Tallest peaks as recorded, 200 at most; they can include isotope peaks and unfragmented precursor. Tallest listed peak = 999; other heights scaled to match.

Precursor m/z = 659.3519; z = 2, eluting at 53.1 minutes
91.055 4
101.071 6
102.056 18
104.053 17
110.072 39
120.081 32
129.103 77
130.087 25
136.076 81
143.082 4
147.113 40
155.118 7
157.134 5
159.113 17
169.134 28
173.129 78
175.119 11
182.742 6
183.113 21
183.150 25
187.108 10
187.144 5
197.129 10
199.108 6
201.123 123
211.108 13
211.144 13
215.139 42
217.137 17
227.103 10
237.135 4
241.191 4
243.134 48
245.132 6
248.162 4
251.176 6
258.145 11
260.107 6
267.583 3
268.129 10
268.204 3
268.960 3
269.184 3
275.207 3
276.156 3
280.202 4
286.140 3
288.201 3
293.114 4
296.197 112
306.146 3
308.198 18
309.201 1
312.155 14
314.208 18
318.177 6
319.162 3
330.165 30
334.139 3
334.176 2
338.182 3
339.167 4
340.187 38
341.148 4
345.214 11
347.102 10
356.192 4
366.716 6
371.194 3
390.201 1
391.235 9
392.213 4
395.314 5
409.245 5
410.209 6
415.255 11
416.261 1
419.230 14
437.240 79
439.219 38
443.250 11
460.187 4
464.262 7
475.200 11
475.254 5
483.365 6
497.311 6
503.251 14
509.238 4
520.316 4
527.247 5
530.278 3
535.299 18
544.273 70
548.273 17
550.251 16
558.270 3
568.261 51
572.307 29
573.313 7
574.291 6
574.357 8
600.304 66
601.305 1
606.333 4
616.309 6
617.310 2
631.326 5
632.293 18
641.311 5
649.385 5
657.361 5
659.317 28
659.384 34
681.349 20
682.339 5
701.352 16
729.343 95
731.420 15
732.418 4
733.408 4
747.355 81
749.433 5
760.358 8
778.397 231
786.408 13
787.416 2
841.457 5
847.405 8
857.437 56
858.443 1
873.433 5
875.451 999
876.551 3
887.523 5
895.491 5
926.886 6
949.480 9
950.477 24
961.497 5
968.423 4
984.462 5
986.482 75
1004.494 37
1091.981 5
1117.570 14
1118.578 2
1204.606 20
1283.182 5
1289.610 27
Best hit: LSLEPPIEYEK (confidence 99%)
Modifications: none
Calculated mass: 1316.6864 Da
Precursor error: +2.2 ppm
Explained intensity: 73%
Protein: DUF2764 family protein (FUT82_04640, A0A0B7GUT4)
Precursor neutral mass: 1316.689 Da
Marked peaks: y1 147.11 | y2 276.16 | y3 439.22 | y4 568.26 | y5 681.35 | y6 778.40 | y7 875.45 | y8 1004.49 | y9 1117.57 | y10 1204.61 | b2 201.12 | b3 314.21 | b4 443.25 | y1-H2O 129.10 | y1-NH3 130.09 | y2-H2O 258.15 | y4-H2O 550.25 | y7-H2O 857.44 | y8-H2O 986.48 | b2-H2O 183.11 | b3-H2O 296.20 | a2 173.13 | a4 415.26 | PI-CO internal 183.15 | EP-CO internal 199.11 | PI internal 211.14 | LE-CO internal 215.14 | EP internal 227.10 | LE internal 243.13 | EY internal 293.11 | PPI internal 308.20 | SLE-H2O internal 312.16 | SLE internal 330.17 | LEP internal 340.19 | LEPP internal 437.24 | PIEY internal 503.25 | PPIEY internal 600.30 | PIEYE internal 632.29 | PPIEYE internal 729.34 | immonium E 102.06 | immonium Y 136.08 | PPI internal isotope 309.20 | a4 isotope 416.26 | PPIEY internal isotope 601.31 | y7-H2O isotope 858.44 | y9 isotope 1118.58

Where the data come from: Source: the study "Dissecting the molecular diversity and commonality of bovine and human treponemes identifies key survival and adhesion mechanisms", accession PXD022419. Recorded for this sample: organism: Treponema phagedenis; material: cell pellet. Digestion was done with trypsin. The spectra were recorded on Q Exactive.